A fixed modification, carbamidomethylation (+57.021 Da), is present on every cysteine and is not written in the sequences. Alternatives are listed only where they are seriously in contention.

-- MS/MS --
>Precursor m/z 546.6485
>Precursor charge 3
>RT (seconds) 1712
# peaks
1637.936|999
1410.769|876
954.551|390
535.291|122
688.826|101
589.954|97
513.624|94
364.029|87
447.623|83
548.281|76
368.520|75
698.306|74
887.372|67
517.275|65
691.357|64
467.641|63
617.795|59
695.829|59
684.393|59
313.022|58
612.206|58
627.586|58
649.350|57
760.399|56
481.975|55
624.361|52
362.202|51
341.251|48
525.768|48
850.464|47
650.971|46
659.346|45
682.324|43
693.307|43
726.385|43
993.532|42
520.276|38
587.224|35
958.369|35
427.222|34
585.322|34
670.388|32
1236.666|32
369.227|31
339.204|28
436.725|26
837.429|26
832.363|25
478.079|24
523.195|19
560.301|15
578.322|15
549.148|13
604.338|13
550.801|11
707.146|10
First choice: VKLDLDQRPAVLDR
Certainty: 90%
Modified residues: none
Share of listed intensity explained: 55%
Bonds covered: 6 of 13
Protein match: Clp R domain-containing protein (CHLRE_11g467575v5, A0A2K3D7B7)
Taxon: Chlamydomonas reinhardtii
Annotation:
| m/z | ion |
|---|---|
| 670.388 | y6 |
| 954.551 | y8 +QR |
| 535.291 | y9^2+ +D |
| 649.350 | y11^2+ +DL |
| 1410.769 | y12 +L |
| 513.624 | y13^3+ +K |
| 341.251 | b3 +VKL |
| 684.393 | b6 +DLD |
| 1637.936 | precursor |

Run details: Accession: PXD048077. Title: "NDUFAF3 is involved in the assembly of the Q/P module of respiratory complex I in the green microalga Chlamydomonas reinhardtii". The sample was taken from Chlamydomonas reinhardtii. Sample conditions: material: purified mitochondria; extract: immunoprecipitation eluate. The digestion used trypsin. Instrument of acquisition: Q Exactive.